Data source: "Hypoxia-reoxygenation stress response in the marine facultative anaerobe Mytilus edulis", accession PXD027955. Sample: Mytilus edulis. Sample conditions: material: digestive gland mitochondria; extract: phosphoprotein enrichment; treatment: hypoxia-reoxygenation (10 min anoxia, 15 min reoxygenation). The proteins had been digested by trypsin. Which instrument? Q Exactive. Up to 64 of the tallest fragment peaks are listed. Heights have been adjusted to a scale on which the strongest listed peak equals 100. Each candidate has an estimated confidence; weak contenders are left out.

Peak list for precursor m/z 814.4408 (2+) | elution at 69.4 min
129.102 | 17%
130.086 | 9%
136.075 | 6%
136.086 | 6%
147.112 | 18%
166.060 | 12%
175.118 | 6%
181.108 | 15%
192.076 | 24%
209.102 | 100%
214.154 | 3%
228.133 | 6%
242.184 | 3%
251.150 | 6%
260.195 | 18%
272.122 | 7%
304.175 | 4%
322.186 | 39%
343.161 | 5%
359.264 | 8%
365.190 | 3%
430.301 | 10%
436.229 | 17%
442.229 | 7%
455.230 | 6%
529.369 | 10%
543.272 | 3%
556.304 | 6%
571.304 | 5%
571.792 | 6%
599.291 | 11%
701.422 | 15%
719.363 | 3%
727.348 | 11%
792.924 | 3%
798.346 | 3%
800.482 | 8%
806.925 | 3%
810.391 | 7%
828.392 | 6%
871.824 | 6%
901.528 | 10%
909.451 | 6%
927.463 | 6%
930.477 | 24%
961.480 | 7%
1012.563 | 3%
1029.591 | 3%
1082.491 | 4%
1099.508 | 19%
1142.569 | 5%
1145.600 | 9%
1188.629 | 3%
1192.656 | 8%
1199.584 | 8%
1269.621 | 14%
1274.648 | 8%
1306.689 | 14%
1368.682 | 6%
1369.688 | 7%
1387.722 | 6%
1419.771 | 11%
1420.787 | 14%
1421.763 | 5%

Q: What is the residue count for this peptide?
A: Peptide length = 15 residues.

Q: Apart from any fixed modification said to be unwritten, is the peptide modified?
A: No.

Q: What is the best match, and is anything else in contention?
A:
#1 AHLNYQTVGDVAVIK (confidence 0.99)

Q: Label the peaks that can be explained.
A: 129.102 [y1-18] | 130.086 [y1-17] | 136.075 [immonium Y] | 147.112 [y1] | 181.108 [a2] | 209.102 [b2] | 228.133 [LN internal] | 242.184 [y2-18] | 251.150 [HL internal] | 260.195 [y2] | 272.122 [VGD internal] | 304.175 [b3-18] | 322.186 [b3] | 343.161 [GDVA internal] | 359.264 [y3] | 365.190 [HLN internal] | 430.301 [y4] | 436.229 [b4] | 455.230 [b8-18^2] | 529.369 [y5] | 599.291 [b5] | 701.422 [y7] | 727.348 [b6] | 800.482 [y8] | 810.391 [b7-18] | 828.392 [b7] | 901.528 [y9] | 909.451 [b8-18] | 927.463 [b8] | 1012.563 [y10-17] | 1029.591 [y10] | 1082.491 [b10-17] | 1099.508 [b10] | 1192.656 [y11] | 1269.621 [b12] | 1306.689 [y12] | 1368.682 [b13] | 1369.688 [b13 M+1] | 1419.771 [y13]

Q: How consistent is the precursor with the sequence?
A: Calculated m/z 814.4438 implies an error of -3.6 ppm.

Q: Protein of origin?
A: enoyl-CoA hydratase (MEDL_21747, A0A8S3RDS9), residues 38 to 52.

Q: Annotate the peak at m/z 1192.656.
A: m/z 1192.656 is identified as y11, representing the last 11 residues (YQTVGDVAVIK), charge 1+.